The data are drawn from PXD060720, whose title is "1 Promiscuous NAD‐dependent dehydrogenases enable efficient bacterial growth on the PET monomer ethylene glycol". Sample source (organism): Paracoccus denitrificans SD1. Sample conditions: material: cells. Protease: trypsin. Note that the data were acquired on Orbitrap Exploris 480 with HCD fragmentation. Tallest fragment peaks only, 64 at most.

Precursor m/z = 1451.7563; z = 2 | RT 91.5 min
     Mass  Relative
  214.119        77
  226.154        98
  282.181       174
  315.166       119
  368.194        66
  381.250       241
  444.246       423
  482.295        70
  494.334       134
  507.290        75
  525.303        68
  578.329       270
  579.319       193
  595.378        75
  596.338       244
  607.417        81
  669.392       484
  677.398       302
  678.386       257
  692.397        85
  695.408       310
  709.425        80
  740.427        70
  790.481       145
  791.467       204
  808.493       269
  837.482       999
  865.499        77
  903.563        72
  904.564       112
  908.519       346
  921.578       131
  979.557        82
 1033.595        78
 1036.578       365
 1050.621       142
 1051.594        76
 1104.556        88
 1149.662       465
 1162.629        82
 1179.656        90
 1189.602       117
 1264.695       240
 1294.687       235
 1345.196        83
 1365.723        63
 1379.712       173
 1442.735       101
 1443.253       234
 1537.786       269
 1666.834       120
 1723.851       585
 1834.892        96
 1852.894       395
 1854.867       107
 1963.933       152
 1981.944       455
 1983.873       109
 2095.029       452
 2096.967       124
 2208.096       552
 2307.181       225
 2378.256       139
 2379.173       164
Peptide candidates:
1. VNTPIAVLLEEGESADDIGAAPAPKPEAK - 0.99
Elemental formula: C127H208N32O45
Monoisotopic mass: 2901.4971 Da
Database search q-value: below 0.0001
Protein match: Acetyltransferase component of pyruvate dehydrogenase complex (Pden_3890, A1B8W2)
Measured neutral mass: 2901.498 Da
Matched peaks: 444.246: y4; 669.392: y6; 740.427: y7; 837.482: y8; 908.519: y9; 979.557: y10; 1036.578: y11; 1149.662: y12; 1264.695: y13; 1379.712: y14; 1537.786: y16; 1666.834: y17; 1723.851: y18; 1852.894: y19; 1981.944: y20; 2095.029: y21; 2208.096: y22; 1104.556: y22++; 2307.181: y23; 1189.602: y24++; 1294.687: y26++; 1345.196: y27++; 214.119: b2; 315.166: b3; 525.303: b5; 596.338: b6; 695.408: b7; 808.493: b8; 921.578: b9; 1050.621: b10; 1179.656: b11; 1365.723: b13; 1834.892: y19-H2O; 1963.933: y20-H2O; 507.290: b5-H2O; 578.329: b6-H2O; 579.319: b6-NH3; 677.398: b7-H2O; 678.386: b7-NH3; 790.481: b8-H2O; 791.467: b8-NH3; 903.563: b9-H2O; 1033.595: b10-NH3; 1162.629: b11-NH3; 1443.253: p-NH3++; 226.154: internal-PK; 282.181: internal-PIA; 381.250: internal-PIAV; 494.334: internal-PIAVL; 607.417: internal-PIAVLL